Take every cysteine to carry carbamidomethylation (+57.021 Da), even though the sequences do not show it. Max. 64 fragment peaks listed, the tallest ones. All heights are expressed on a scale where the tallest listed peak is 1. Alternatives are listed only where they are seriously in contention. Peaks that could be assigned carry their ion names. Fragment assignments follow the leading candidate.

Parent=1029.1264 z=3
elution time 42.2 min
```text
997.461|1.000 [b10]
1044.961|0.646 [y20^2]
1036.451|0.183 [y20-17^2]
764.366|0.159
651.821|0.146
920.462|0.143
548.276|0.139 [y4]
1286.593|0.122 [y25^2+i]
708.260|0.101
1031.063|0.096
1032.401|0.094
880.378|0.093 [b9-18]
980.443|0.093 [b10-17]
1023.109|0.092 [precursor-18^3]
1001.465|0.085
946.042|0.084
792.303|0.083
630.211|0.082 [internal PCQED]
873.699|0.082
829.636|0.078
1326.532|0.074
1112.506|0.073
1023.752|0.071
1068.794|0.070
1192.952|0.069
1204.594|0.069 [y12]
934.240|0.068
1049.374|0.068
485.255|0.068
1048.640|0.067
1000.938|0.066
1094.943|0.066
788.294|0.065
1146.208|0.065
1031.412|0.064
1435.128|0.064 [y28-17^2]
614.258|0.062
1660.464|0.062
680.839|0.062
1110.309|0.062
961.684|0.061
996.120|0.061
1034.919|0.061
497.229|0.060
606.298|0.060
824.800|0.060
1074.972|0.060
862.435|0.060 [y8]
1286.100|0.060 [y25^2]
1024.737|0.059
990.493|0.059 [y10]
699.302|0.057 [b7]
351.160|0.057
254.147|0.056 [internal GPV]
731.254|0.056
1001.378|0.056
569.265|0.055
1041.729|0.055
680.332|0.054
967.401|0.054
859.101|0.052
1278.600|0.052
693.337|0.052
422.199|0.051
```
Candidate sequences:
1. AQPSMPSQAVPCQEDTGPVDAGVASGQSWK	possible, 60%
Measured neutral mass: 3084.357 Da

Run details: The sample: organism: Macaca fascicularis; material: sperm. Protein digestion was performed with trypsin. Spectra from timsTOF Pro.